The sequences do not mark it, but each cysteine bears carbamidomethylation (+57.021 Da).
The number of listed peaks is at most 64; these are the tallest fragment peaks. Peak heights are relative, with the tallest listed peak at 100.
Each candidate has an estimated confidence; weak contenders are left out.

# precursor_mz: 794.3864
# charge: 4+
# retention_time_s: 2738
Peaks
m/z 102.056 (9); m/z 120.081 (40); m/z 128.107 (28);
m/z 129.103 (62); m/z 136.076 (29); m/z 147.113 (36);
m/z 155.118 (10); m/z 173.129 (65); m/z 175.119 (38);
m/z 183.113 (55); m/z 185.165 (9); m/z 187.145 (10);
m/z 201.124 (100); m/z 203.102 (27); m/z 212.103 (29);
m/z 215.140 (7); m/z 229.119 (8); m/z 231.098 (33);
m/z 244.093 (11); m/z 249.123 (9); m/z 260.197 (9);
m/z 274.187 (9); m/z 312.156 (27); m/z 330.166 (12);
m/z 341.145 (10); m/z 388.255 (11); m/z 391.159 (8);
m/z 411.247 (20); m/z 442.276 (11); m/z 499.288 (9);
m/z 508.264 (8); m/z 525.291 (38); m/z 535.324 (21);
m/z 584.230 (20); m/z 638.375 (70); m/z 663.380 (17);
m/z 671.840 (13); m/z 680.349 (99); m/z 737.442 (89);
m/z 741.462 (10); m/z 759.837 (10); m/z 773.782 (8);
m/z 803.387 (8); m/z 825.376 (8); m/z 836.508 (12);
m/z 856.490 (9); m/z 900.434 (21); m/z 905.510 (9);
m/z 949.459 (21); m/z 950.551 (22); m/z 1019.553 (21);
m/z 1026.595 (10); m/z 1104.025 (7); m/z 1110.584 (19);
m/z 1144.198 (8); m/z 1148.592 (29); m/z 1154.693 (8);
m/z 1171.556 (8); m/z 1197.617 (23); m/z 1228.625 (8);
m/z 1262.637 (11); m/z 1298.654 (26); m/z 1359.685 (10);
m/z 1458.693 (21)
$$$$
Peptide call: VTEFGGELHEDGGKLFCTSCNVVLNHVR (99%)
PTMs: only the fixed ones | Precursor error: +4.5 ppm | Share of listed intensity explained: 54% | Backbone bonds with an ion: 16 of 27 | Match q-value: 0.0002 | Precursor neutral mass: 3173.516 Da | Stretches of unproven order: V1-T2, F4-L8, H9-L15
What each peak is: 175.12 y1, 274.19 y2, 411.25 y3, 525.29 y4, 638.38 y5, 737.44 y6, 836.51 y7, 950.55 y8, 1110.58 y9, 1197.62 y10, 1298.65 y11, 1458.69 y12, 803.39 y13²⁺, 1171.56 y20²⁺, 201.12 b2, 330.17 b3, 508.26 y4-NH3, 183.11 b2-H2O, 312.16 b3-H2O, 173.13 a2, 203.10 internal TE-CO, 231.10 internal TE, 244.09 internal GGE, 391.16 internal EFGG, 102.06 imm. E, 120.08 imm. F

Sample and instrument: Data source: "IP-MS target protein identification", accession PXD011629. Sample details: material: SDS-PAGE gel band of immunoprecipitate; treatment: immunoprecipitation with monoclonal antibody; extract: antibody pull-down, in-gel digest. Enzyme: trypsin. Acquired with HCD fragmentation.